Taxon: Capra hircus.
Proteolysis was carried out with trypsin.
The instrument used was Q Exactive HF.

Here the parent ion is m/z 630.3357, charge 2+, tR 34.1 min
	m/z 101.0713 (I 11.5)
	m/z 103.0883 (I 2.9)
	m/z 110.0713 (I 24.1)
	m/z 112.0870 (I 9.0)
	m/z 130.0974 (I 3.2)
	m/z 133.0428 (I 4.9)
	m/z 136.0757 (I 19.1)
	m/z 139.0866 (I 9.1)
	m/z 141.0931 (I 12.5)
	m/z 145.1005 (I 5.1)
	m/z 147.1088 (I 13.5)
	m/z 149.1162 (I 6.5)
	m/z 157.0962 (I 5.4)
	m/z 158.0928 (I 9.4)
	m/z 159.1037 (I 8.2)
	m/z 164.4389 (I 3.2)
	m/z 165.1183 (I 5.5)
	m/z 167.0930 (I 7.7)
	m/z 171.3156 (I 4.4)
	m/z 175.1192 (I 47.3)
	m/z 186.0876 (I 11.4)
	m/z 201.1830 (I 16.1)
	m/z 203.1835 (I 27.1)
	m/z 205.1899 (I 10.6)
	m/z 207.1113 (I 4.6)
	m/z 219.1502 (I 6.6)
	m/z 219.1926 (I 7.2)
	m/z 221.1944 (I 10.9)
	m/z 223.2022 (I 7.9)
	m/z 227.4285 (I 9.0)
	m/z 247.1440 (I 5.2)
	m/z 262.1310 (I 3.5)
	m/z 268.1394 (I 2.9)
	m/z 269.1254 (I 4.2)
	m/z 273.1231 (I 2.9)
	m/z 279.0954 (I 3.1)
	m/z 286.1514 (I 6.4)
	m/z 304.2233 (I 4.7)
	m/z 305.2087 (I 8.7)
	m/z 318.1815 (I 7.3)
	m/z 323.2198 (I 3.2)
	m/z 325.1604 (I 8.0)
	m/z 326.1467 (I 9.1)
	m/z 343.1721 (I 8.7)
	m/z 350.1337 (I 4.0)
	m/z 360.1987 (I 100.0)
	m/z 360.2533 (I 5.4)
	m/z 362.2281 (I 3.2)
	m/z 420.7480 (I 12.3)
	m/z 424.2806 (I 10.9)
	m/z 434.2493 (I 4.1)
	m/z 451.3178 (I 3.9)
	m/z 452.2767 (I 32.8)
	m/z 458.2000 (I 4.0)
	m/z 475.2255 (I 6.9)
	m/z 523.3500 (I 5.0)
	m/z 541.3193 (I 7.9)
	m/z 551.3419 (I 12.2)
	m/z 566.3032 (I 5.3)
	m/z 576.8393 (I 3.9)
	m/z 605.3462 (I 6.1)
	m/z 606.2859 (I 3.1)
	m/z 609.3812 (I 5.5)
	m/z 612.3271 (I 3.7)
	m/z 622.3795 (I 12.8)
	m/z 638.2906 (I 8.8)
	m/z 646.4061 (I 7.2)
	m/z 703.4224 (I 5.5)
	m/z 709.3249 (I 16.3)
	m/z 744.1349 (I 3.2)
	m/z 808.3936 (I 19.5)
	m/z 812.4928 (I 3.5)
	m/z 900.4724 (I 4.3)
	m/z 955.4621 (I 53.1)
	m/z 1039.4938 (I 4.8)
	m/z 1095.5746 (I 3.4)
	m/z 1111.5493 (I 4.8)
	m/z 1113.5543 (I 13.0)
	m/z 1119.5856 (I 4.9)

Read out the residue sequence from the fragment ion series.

For precursor m/z 630.3357 and charge 2+: neutral mass 1258.657 Da.

Reading the y ions from the C-terminus, with water plus a proton (19.018) as the start:
y1 175.1192: +156.1014 = R
y3 360.1987: +185.0795 = a gap (could be A + N, or G + Q, in either order)
y4 475.2255: +115.0268 = D
y5 638.2906: +163.0651 = Y
y6 709.3249: +71.0343 = A
y7 808.3936: +99.0687 = V
MH+ exceeds the last y ion by 451.27, corresponding to F with the terminal +304.21

b ions: N-terminus first, starting mass one proton (1.007):
b1 452.2767: +451.2694 = F with the terminal +304.21
b2 551.3419: +99.0652 = V
b3 622.3795: +71.0376 = A
b5 900.4724: +278.0929 = a gap (could be D + Y, or F + M, or M + M(+15.99), in either order)
Going from the last b ion to the whole peptide (MH+ minus water): 341.18 = an unassigned stretch

Partial sequence: [+304.2054]-FVAYD[gap 185.0795]R.

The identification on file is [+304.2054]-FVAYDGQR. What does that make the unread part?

GQ accounts for the 185.0795 gap (calc. 185.080).
Whole peptide: calculated 1258.661 Da, measured 1258.657.

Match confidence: 0.99
Peaks accounted for: 101.0713 is imm(Q), 112.0870 is imm(R-NH3), 136.0757 is imm(Y), 158.0928 is y1-NH3, 175.1192 is y1, 186.0876 is int GQ, 279.0954 is int YD, 286.1514 is y2-NH3, 343.1721 is y3-NH3, 350.1337 is int AYD, 360.1987 is y3, 424.2806 is a1, 452.2767 is b1, 458.2000 is y4-NH3, 475.2255 is y4, 523.3500 is a2, 551.3419 is b2, 622.3795 is b3, 638.2906 is y5, 709.3249 is y6, 808.3936 is y7, 900.4724 is b5